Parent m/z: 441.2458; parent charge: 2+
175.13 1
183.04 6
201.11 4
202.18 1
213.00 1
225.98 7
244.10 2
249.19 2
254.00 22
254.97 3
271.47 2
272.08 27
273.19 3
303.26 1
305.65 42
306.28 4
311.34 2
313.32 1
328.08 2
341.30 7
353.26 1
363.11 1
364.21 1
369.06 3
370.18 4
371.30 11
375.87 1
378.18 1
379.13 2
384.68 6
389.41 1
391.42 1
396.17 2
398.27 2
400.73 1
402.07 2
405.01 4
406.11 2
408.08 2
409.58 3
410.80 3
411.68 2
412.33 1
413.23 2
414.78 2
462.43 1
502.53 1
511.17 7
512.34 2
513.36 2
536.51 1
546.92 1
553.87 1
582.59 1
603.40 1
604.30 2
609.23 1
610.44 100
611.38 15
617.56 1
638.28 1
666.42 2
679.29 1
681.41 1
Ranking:
  (+42.01)-ASAPAAVPR, probability 99%
Modifications: acetylation on the N-terminus | Calculated monoisotopic mass: 880.4767 Da | Error: +0.4 ppm | Cleavages seen: 4 of 8 | Measured neutral mass: 880.477 Da | Order not shown by the fragments: A1-S2, V7-R9
Peak identities:
ion	m/z
y_6	610.44
y_6(2+)	305.65
b_3 or y_2	272.08
b_3-18	254.00
y_6 isotope	611.38
y_3	371.30
b_6	511.17
b_2-18	183.04
b_2	201.11
b_4	369.06
y_5	513.36
b_6 isotope	512.34

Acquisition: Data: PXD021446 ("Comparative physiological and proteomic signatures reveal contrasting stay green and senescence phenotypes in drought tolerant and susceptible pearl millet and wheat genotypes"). The study's record names Triticum aestivum and [Pennisetum] glaucum subsp. monodii. SDS/phenol protein extraction, SDS-PAGE pre-fractionation, in-gel trypsin digestion; 1 µg peptides on EASY-Spray C18 50 cm column, 90 min gradient, nESI-MS/MS on LTQ Orbitrap Elite, top-20 CID data-dependent acquisition; NSAF label-free quantification. Experimental condition: extract: total protein, SDS-PAGE pre-fractionated, in-gel tryptic digest. Peptides were generated by digestion with trypsin. Setup: LTQ Orbitrap Elite, CID. Fragment masses are of low resolution, good to about 0.5 m/z.